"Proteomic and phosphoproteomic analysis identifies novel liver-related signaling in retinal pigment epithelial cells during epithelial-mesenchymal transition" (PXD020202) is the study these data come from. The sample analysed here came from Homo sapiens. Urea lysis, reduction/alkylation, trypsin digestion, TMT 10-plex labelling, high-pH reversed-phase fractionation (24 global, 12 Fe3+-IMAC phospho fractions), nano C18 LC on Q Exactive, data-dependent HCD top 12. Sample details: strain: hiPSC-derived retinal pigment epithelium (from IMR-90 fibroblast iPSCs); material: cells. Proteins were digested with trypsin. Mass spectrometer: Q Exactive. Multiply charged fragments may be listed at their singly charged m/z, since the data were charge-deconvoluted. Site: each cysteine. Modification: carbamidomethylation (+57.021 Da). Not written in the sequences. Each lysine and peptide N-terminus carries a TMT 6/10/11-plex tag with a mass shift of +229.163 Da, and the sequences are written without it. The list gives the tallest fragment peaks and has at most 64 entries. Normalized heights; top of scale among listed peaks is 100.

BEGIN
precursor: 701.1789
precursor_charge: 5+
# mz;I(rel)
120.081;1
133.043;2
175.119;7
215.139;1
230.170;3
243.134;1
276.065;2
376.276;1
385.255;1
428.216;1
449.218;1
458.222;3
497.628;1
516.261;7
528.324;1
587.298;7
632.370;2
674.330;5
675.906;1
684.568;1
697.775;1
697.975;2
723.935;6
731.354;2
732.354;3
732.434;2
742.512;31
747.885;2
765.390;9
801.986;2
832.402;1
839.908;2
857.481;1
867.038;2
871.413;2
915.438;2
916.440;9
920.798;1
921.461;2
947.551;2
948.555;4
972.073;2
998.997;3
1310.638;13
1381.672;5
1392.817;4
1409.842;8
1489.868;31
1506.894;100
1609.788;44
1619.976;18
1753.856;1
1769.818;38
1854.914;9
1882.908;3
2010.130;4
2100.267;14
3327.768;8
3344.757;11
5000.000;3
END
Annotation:
- y1 +R, 175.119
- y3 +PL, 385.255
- y4 +K, 742.512
- y7(2+) +PTD, 528.324
- y10 +PTR, 1409.842
- y11 +P, 1506.894
- y12 +L, 1619.976
- y13(2+) +I, 867.038
- b3 +DGN, 516.261
- b4 +A, 587.298
- b5 +S, 674.330
- b6 +G, 731.354
- b7 +T, 832.402
- b11, 1310.638
- b12 +A, 1381.672
- b14 +LD, 1609.788
- b15 +C, 1769.818
- b16 +I, 1882.908
- b27, 3327.768
- y10-17, 1392.817
- y11-17, 1489.868
- y12-17(2+), 801.986
- b8-18, 915.438
- a16, 1854.914
- precursor-17(5+), 697.775
- int TL, 215.139
- int DC, 276.065
- imm. C(cam), 133.043
- cleaved tag, 230.170
- precursor-17(5+) iso1, 697.975
Best match: DGNASGTTLLEALDCILPPTRPTDKPLR + a sodium ion in place of a proton (+21.982 Da) (site open)
Match confidence: 0.90
Runners-up: none